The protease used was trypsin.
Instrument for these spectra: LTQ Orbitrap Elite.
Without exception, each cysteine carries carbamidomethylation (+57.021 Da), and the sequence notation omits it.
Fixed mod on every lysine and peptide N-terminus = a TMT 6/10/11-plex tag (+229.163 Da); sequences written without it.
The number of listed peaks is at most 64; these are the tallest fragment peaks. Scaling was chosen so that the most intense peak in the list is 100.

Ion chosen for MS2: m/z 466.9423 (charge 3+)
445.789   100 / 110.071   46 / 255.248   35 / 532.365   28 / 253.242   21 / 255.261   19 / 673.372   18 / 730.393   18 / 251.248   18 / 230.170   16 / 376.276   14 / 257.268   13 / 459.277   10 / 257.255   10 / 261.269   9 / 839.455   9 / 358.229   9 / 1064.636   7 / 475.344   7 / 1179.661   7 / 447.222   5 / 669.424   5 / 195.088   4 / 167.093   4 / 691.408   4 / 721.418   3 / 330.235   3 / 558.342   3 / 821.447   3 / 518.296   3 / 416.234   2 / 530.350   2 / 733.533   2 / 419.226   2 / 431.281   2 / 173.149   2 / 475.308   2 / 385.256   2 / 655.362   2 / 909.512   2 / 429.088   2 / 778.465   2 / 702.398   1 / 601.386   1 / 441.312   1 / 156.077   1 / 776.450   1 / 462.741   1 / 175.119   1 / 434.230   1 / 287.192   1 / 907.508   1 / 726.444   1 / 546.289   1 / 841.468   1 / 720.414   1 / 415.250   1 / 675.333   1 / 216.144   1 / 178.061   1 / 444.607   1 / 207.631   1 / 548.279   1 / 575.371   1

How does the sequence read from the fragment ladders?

The precursor at m/z 466.9423, charge 3+, has a neutral mass of 1397.805 Da.

y series, C-terminal end first, starting from the mass of water plus a proton (19.018):
y1 376.276: +357.258 = K(+229.16)
y2 475.344: +99.068 = V
y3 532.365: +57.021 = G
y4 669.424: +137.059 = H
y5 726.444: +57.020 = G
y6 841.468: +115.024 = a gap consistent with D
The whole peptide (MH+) lies 557.34 above the last y ion, matching unidentified residues

b series, read from the N-terminus, starting from a proton (1.007):
b1 358.229: +357.222 = Q with the terminal +229.16
b2 459.277: +101.048 = T
b3 558.342: +99.065 = V
b4 673.372: +115.030 = a gap consistent with D
b5 730.393: +57.021 = G

Reading, N- to C-terminus: QTV<115.030>GHGVK (unresolved stretches are given as masses).

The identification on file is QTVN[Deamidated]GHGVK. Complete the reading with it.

N[Deamidated] weighs 115.027, for the gap of 115.030.
Total: 1397.803 Da calculated, 1397.805 Da from the precursor.

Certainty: 99%
Identified fragments: immonium H 110.07, y3 532.37, b4 673.37, b5 730.39, intact tag 230.17, y1 376.28, b2 459.28, b1 358.23, y2 475.34, y4 669.42, a1 330.24, b3 558.34, a3 530.35, a2 431.28, b4-H2O 655.36, a5 702.40, b7++ 462.74, b6++ 434.23, y5 726.44, y6 841.47